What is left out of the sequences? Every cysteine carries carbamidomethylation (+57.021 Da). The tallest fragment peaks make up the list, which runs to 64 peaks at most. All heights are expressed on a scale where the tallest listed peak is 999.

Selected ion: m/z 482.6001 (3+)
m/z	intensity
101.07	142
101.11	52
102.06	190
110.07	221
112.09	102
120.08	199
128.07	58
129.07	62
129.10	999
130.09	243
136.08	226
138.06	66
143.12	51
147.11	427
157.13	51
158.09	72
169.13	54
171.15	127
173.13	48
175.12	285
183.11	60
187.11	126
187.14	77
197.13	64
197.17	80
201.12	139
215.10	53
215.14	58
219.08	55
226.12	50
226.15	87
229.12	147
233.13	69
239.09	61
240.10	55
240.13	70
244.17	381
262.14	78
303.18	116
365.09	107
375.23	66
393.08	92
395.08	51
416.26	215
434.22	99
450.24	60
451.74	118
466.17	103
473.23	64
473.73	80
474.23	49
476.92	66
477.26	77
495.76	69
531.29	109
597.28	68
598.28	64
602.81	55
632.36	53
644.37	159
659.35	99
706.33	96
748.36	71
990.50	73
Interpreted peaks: imm. Q = 101.07; a_1 = 101.11; imm. E = 102.06; y_1-H2O = 129.10; y_1-NH3 = 130.09; y_1 = 147.11; y_2 = 262.14; y_3 = 375.23; prec-NH3³⁺ = 476.92; prec-NH3³⁺ iso1 = 477.26; y_8²⁺ = 495.76; y_10²⁺ = 602.81; y_5 = 632.36; y_11²⁺ = 659.35; y_8 = 990.50
Rank 1: KLN(deam)VTEQEKIDK (confidence 98%)
Formula: C62H108N16O23 | Calculated monoisotopic mass: 1444.7773 Da | Precursor mass error: +0.8 ppm | Cleavages seen: 7 of 11 | Protein match: Alpha-enolase (ENO1, P06733) | Species: Homo sapiens | Precursor neutral mass: 1444.778 Da

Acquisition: Sample from Homo sapiens. Experimental condition: strain: primary erythroid progenitor (CFU-E) cells; material: whole cell lysate; clinical group: healthy donor; treatment: unstimulated, growth factor deprived; method: label-free LC-MS/MS, Q Exactive. Enzyme: trypsin. MS2 fragmentation method: HCD.